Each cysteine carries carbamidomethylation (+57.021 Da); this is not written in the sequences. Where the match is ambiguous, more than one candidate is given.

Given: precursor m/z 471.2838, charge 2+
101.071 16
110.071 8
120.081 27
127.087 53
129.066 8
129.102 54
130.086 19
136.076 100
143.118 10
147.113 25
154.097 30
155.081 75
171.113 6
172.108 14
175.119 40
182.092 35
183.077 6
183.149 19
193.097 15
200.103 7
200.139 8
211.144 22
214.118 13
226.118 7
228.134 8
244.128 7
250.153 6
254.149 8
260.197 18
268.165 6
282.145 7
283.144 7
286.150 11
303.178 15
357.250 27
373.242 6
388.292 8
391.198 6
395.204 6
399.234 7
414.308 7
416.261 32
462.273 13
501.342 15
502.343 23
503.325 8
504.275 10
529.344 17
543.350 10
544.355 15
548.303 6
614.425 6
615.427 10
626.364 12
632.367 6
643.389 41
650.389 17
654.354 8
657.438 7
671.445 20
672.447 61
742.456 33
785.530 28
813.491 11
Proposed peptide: QAVNILQR (probable, 90%)
PTMs: none
Cleavages seen: 7 of 7
Source protein: SsDNA binding protein (NCU00137, U9W337)
Protein positions: 185-192
Observed mass: 940.553 Da
Peaks accounted for: a1 (101.071) | a2 (172.108) | y1 (175.119) | b2-H2O (182.092) | b2-NH3 (183.077) | b2 (200.103) | b3-NH3 (282.145) | y2-NH3 (286.150) | y2 (303.178) | b4-H2O (395.204) | y3-NH3 (399.234) | y3 (416.261) | parent-H2O²⁺ (462.273) | y4 (529.344) | y5-NH3 (626.364) | y5 (643.389) | y6 (742.456) | y7 (813.491)

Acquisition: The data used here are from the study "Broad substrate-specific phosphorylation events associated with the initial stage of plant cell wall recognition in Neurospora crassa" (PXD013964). This one is from Neurospora crassa. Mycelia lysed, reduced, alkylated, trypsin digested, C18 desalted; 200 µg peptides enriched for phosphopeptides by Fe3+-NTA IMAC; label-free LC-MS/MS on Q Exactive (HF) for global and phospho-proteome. Digestion was done with trypsin.